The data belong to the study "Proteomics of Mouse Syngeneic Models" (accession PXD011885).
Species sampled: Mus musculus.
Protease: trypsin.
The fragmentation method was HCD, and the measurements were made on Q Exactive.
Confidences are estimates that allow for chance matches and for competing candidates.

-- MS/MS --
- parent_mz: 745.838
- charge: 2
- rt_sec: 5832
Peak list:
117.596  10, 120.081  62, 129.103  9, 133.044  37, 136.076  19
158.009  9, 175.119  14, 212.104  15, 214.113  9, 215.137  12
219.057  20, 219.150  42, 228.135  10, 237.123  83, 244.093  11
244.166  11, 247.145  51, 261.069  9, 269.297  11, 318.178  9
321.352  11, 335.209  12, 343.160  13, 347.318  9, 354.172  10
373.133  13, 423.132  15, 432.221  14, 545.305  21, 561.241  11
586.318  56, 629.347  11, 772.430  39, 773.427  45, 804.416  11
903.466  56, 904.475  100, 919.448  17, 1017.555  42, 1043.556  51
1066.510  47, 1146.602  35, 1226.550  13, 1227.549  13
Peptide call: TYC(cam)FDAFPNIDK
Assignment confidence: 0.90
Calculated monoisotopic mass: 1489.6548 Da; Share of listed intensity explained: 34%; Cleavages seen: 5 of 11; From protein: Alpha/beta hydrolase domain-containing protein 17B (Abhd17b, Q7M759); Protein positions: 208-219; Observed mass: 1489.661 Da; Order taken from the database: T1-Y2, A6-F7, P8-K12
Peak identities:
mz,ion
120.081,F immonium
129.103,y1-H2O
133.044,C(cam) immonium
136.076,Y immonium
237.123,a2
423.132,internal C(cam)FD
586.318,y5
804.416,y7
919.448,y8
1066.510,y9
1226.550,y10
1227.549,y10 13C
Probable co-eluting peptide: VDQEIMNIIQER [z=2] - y1 175.119, b3 343.160, y3 432.221, y4 545.305, y6 772.430, y7 903.466